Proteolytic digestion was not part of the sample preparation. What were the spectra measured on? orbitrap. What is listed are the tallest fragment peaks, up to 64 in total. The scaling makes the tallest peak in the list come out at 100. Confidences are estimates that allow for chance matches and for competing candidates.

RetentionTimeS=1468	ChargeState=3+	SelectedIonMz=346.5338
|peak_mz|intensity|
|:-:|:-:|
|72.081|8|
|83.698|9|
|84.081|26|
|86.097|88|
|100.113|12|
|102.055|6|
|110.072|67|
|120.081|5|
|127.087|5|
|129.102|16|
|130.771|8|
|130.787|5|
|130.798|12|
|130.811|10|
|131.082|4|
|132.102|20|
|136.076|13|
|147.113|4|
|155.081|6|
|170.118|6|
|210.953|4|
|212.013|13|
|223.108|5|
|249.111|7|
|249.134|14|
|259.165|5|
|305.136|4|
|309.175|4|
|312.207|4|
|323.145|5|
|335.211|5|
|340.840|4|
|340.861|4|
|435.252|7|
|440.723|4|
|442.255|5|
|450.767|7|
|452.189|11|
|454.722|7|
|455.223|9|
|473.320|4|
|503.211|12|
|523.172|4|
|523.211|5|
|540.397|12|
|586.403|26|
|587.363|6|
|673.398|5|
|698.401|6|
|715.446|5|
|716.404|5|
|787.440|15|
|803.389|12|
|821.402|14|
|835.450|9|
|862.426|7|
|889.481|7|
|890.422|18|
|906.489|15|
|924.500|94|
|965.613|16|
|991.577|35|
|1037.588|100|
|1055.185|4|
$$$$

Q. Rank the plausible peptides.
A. HNAEVRKAL - 98%

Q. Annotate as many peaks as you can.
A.
m/z 72.081: imm V
m/z 84.081: imm K-NH3
m/z 86.097: imm L/I
m/z 102.055: imm E
m/z 110.072: imm H
m/z 132.102: y_1
m/z 305.136: b_3-H2O
m/z 323.145: b_3
m/z 340.861: parent-NH3^3
m/z 442.255: y_8-NH3^2
m/z 450.767: y_8^2
m/z 452.189: b_4
m/z 586.403: y_5
m/z 715.446: y_6
m/z 835.450: b_7
m/z 906.489: b_8
m/z 1037.588: parent